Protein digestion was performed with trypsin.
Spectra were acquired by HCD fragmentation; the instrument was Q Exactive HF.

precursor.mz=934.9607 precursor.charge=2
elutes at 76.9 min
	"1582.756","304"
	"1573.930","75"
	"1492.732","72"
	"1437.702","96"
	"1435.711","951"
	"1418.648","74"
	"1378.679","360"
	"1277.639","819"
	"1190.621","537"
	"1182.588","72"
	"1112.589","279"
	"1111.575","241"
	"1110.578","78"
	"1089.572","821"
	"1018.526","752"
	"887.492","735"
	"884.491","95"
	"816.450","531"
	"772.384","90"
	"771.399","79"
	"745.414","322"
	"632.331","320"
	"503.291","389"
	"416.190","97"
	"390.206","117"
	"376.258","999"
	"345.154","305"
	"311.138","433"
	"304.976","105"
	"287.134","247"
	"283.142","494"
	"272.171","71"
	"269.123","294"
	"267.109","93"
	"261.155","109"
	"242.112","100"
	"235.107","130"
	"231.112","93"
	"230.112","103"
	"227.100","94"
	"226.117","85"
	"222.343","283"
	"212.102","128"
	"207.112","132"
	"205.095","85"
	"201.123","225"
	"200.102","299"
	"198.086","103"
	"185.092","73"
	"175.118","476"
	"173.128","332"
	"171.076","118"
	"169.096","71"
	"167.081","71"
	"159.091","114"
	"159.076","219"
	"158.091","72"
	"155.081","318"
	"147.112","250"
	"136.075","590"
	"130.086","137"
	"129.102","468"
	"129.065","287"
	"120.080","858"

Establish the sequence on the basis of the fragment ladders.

Precursor neutral mass is 1867.907 Da (m/z 934.9607, charge state 2+).

y series, read from the C-terminus, starting from water plus a proton (19.018):
y1 175.118: +156.100 = R
y3 390.206: +215.088 = tentatively N + T, or Q + S, order unknown
y4 503.291: +113.085 = L/I
y5 632.331: +129.040 = E
y6 745.414: +113.083 = L/I
y7 816.450: +71.036 = A
y8 887.492: +71.042 = A
y9 1018.526: +131.034 = M
y10 1089.572: +71.046 = A
y11 1190.621: +101.049 = T
y12 1277.639: +87.018 = S
y13 1378.679: +101.040 = T
y14 1435.711: +57.032 = G
MH+ - last y ion: 433.20 = a stretch that the mass alone does not identify

For the b series, read from the N-terminus and start from a proton (1.007):
b? 129.065: +128.058 = tentatively Q, or A + G, order unknown
b? 200.102: +71.037 = A
b? 287.134: +87.032 = S

Joining the ladders at b 287.134 and y 1435.711: 147.08 = F

Reading, N- to C-terminus: <128.058>ASFGTSTAMAALEL<215.088>R (unresolved stretches are given as masses). Leu and Ile weigh the same, so both are written L.

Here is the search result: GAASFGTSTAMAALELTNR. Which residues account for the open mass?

GA accounts for the 128.058 gap (calc. 128.059).
TN accounts for the 215.088 gap (calc. 215.091).
The peptide's calculated mass is 1867.910 Da.

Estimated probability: 99%
Explained peaks: 175.118 [y1]; 390.206 [y3]; 503.291 [y4]; 632.331 [y5]; 745.414 [y6]; 816.450 [y7]; 887.492 [y8]; 1018.526 [y9]; 1089.572 [y10]; 1190.621 [y11]; 1277.639 [y12]; 1378.679 [y13]; 1435.711 [y14]; 1582.756 [y15]; 129.065 [b2]; 200.102 [b3]; 287.134 [b4]; 158.091 [y1-17]; 269.123 [b4-18]; 416.190 [b5-18]; 159.076 [AS internal]; 205.095 [FG internal]; 207.112 [SF-28 internal]; 212.102 [AAS-18 internal]; 230.112 [AAS internal]; 235.107 [SF internal]; 120.080 [immonium F]